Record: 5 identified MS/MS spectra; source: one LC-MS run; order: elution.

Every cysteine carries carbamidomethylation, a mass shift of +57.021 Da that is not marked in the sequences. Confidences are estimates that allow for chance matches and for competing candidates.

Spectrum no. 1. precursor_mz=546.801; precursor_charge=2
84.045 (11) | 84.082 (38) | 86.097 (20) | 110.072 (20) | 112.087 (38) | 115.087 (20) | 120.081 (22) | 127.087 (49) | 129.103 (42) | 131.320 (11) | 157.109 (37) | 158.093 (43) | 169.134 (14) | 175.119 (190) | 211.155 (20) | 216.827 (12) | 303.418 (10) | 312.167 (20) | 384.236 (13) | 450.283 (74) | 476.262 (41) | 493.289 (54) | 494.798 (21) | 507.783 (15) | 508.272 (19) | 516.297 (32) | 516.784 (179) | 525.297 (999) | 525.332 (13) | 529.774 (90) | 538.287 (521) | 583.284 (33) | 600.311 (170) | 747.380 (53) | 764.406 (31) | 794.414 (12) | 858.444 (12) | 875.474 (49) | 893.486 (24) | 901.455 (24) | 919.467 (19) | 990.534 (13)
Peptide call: RVQTDFK(carb)R
Est. probability: 0.90
Modifications: carbamylation on K7 | Matched intensity: 41%
Fragment ions: [(84.045, "Imm-Q-NH3"), (112.087, "Imm-R-NH3"), (120.081, "Imm-F"), (157.109, "y1-H2O"), (158.093, "y1-NH3"), (175.119, "y1"), (384.236, "b3"), (476.262, "y3-NH3"), (493.289, "y3"), (538.287, "precursor-NH3²⁺"), (583.284, "b5-NH3"), (600.311, "b5"), (747.380, "b6"), (901.455, "b7-NH3"), (919.467, "y7-NH3")]

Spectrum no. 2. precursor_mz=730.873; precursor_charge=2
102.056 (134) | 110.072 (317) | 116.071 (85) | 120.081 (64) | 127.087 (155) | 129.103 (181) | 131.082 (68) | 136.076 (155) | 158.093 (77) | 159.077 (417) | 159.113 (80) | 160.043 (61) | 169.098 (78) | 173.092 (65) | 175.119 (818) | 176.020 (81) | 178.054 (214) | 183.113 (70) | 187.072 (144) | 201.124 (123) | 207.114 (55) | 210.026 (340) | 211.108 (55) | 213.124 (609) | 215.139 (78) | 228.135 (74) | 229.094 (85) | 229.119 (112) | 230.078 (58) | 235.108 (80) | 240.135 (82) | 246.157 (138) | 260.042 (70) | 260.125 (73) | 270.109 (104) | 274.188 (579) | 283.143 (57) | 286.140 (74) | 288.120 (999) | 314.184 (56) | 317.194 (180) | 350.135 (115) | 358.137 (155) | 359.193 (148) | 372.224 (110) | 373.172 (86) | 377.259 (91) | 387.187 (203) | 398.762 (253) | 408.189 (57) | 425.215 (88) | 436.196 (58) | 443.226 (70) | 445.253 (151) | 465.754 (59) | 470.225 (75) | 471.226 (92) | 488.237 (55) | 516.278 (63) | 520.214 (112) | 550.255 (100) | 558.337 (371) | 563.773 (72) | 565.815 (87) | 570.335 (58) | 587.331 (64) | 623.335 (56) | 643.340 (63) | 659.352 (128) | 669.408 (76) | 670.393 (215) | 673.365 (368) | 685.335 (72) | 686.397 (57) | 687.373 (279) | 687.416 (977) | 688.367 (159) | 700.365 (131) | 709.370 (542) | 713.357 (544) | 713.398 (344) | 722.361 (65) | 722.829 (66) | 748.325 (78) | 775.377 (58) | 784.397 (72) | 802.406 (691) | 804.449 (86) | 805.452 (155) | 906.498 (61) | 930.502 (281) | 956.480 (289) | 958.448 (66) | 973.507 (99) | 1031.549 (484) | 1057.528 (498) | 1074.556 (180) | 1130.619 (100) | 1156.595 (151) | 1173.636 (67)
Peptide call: TGEVTK(carb)EDLQAAR
Est. probability: 0.90
Modifications: carbamylation on K6 | Matched intensity: 38%
Fragment ions: [(102.056, "Imm-E"), (131.082, "a2"), (158.093, "y1-NH3"), (159.077, "b2"), (175.119, "y1"), (246.157, "y2"), (260.125, "a3"), (270.109, "b3-H2O"), (286.140, "int(GEV)"), (288.120, "b3"), (317.194, "y3"), (359.193, "a4"), (372.224, "int(VTK(carb))"), (387.187, "b4"), (445.253, "y4"), (470.225, "b5-H2O"), (488.237, "b5"), (558.337, "y5"), (563.773, "b10-H2O²⁺"), (673.365, "y6"), (722.361, "precursor-NH3²⁺"), (784.397, "y7-H2O"), (802.406, "y7"), (956.480, "y8-NH3"), (973.507, "y8"), (1057.528, "y9-NH3"), (1074.556, "y9"), (1156.595, "y10-NH3")]

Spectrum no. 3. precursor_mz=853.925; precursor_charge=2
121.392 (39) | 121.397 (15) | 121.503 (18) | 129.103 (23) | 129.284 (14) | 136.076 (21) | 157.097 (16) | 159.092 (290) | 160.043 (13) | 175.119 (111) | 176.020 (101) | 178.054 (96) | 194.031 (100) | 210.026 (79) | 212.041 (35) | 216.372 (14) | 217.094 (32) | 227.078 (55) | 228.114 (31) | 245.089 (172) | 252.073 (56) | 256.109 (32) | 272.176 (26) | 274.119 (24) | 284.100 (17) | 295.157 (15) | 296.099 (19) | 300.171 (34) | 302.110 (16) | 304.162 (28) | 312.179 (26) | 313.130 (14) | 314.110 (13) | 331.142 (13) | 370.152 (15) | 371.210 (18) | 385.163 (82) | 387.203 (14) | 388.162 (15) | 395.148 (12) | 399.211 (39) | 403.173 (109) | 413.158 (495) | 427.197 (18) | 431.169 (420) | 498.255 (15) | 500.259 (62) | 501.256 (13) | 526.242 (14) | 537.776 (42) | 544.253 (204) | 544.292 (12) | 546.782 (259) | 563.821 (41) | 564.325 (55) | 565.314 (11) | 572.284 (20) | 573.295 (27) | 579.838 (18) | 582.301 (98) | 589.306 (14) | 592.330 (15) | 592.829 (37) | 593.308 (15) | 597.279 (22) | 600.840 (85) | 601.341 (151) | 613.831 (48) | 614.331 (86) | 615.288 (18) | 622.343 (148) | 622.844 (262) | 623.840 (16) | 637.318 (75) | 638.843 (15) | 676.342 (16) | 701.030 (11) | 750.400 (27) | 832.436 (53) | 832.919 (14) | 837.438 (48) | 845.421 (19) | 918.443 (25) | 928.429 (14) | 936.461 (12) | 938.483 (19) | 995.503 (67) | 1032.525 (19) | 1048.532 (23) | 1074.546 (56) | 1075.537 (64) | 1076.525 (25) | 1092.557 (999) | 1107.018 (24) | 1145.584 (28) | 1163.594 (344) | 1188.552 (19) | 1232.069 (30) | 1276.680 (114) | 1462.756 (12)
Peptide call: (carb)-GGSWLAPGTSLHTSHR
Est. probability: 0.90
Modifications: carbamylation on the N-terminus | Matched intensity: 67%
Fragment ions: [(159.092, "Imm-W"), (175.119, "y1"), (217.094, "a3"), (227.078, "b3-H2O"), (245.089, "b3"), (256.109, "int(SW-H2O)"), (272.176, "int(WL-CO)"), (274.119, "int(SW)"), (300.171, "int(WL)"), (312.179, "y2"), (313.130, "int(GSW-H2O)"), (331.142, "int(GSW)"), (371.210, "int(WLA)"), (387.203, "int(SWL)"), (399.211, "y3"), (403.173, "a4"), (413.158, "b4-H2O"), (431.169, "b4"), (498.255, "y9²⁺"), (500.259, "y4"), (526.242, "b5-H2O"), (537.776, "y10-H2O²⁺"), (544.253, "b5"), (546.782, "y10²⁺"), (573.295, "y11-H2O²⁺"), (582.301, "y11²⁺"), (593.308, "int(PGTSLH)"), (597.279, "b6-H2O"), (615.288, "b6"), (637.318, "y5"), (638.843, "y12²⁺"), (750.400, "y6"), (837.438, "y7"), (938.483, "y8"), (995.503, "y9"), (1074.546, "y10-H2O"), (1075.537, "y10-NH3"), (1092.557, "y10"), (1145.584, "y11-H2O"), (1163.594, "y11"), (1276.680, "y12"), (1462.756, "y13")]

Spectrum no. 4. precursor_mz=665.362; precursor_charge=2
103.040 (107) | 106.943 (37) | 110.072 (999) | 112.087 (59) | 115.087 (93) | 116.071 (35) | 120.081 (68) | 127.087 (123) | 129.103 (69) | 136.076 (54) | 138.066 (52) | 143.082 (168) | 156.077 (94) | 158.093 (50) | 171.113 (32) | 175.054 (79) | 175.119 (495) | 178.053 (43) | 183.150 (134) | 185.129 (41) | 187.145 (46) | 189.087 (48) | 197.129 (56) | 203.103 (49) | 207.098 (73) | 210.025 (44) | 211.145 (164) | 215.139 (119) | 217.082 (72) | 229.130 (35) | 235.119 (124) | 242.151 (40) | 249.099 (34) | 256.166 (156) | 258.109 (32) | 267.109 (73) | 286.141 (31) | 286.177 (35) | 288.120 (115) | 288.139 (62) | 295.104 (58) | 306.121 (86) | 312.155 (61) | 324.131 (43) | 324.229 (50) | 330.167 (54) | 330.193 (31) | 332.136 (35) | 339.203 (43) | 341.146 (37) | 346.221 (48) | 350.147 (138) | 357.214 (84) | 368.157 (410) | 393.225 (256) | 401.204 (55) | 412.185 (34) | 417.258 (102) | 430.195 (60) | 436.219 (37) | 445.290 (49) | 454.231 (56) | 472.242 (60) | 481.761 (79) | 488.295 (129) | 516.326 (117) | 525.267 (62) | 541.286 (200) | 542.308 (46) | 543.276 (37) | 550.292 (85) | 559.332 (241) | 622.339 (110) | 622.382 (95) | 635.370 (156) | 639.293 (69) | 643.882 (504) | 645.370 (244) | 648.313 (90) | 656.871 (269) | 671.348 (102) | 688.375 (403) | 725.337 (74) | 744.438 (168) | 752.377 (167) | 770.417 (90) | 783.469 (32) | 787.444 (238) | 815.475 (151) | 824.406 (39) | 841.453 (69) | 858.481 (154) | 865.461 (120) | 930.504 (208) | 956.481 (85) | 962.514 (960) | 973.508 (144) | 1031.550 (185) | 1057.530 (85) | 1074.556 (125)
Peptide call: AALTDAVEAAAK(carb)R
Est. probability: 0.90
Modifications: carbamylation on K12 | Matched intensity: 31%
Fragment ions: [(112.087, "Imm-R-NH3"), (115.087, "a2"), (143.082, "b2"), (158.093, "y1-NH3"), (175.119, "y1"), (256.166, "b3"), (286.141, "int(DAV)"), (286.177, "int(ALT)"), (288.120, "int(TDA)"), (312.155, "int(LTD-H2O)"), (330.167, "int(LTD)"), (339.203, "b4-H2O"), (346.221, "y2"), (357.214, "b4"), (401.204, "int(ALTD)"), (417.258, "y3"), (454.231, "b5-H2O"), (472.242, "b5"), (488.295, "y4"), (525.267, "b6-H2O"), (542.308, "y5-NH3"), (543.276, "b6"), (559.332, "y5"), (671.348, "y6-NH3"), (688.375, "y6"), (770.417, "y7-NH3"), (787.444, "y7"), (841.453, "y8-NH3"), (858.481, "y8"), (956.481, "y9-NH3"), (973.508, "y9"), (1057.530, "y10-NH3"), (1074.556, "y10")]

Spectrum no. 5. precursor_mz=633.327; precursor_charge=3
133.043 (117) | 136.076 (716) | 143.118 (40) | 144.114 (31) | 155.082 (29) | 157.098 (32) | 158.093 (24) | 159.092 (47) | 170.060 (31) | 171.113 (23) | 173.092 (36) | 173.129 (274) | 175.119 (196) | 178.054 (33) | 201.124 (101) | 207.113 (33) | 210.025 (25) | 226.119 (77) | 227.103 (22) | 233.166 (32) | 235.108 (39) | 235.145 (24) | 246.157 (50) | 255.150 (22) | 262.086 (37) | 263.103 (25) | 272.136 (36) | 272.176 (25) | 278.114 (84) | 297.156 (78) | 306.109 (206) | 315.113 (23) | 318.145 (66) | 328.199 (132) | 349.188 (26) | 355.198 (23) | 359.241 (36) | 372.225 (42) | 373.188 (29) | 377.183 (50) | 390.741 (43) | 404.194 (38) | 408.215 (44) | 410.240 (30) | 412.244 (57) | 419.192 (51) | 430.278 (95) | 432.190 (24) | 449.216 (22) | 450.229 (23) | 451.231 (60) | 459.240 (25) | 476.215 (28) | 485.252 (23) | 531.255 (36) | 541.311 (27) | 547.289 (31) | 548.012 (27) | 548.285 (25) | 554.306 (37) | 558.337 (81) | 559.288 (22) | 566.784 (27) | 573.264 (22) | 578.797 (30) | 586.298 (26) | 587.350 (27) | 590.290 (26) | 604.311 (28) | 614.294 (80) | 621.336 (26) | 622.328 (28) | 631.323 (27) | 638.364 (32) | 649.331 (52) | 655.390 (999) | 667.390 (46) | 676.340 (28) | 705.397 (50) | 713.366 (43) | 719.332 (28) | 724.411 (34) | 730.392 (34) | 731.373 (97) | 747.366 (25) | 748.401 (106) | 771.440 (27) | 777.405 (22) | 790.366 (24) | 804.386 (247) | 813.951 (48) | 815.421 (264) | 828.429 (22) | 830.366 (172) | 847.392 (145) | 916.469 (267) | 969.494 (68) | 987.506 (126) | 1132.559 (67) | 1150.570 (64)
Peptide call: SLK(carb)GGYVYATCPQALAR
Est. probability: 0.85
Alternative assignments: something unlisted (0.15)
Modifications: carbamylation on K3 | Matched intensity: 66%
Fragment ions: [(133.043, "Imm-C(cam)"), (136.076, "Imm-Y"), (155.082, "int(AT-H2O)"), (158.093, "y1-NH3"), (173.092, "int(AT)"), (173.129, "a2"), (175.119, "y1"), (201.124, "b2"), (207.113, "int(YA-CO)"), (226.119, "int(PQ)"), (235.108, "int(YA)"), (246.157, "y2"), (262.086, "int(TC)"), (278.114, "int(GGY)"), (297.156, "int(PQA)"), (328.199, "y6²⁺"), (355.198, "b3-NH3"), (359.241, "y3"), (372.225, "b3"), (377.183, "int(GGYV)"), (408.215, "y7²⁺"), (410.240, "int(PQAL)"), (430.278, "y4"), (449.216, "int(K(carb)GGY)"), (450.229, "y8-NH3²⁺"), (485.252, "y9-H2O²⁺"), (541.311, "y5-NH3"), (558.337, "y5"), (566.784, "y10-H2O²⁺"), (604.311, "y16³⁺"), (621.336, "a6"), (631.323, "b6-H2O"), (638.364, "y6-NH3"), (649.331, "b6"), (655.390, "y6"), (730.392, "b7-H2O"), (731.373, "b7-NH3"), (748.401, "b7"), (815.421, "y7"), (916.469, "y8"), (969.494, "y9-H2O"), (987.506, "y9"), (1132.559, "y10-H2O"), (1150.570, "y10")]

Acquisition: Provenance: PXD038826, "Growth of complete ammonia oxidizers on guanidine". Taxonomy: Candidatus Nitrospira inopinata. Protein digestion was performed with trypsin. Data were collected with HCD fragmentation on Q Exactive HF.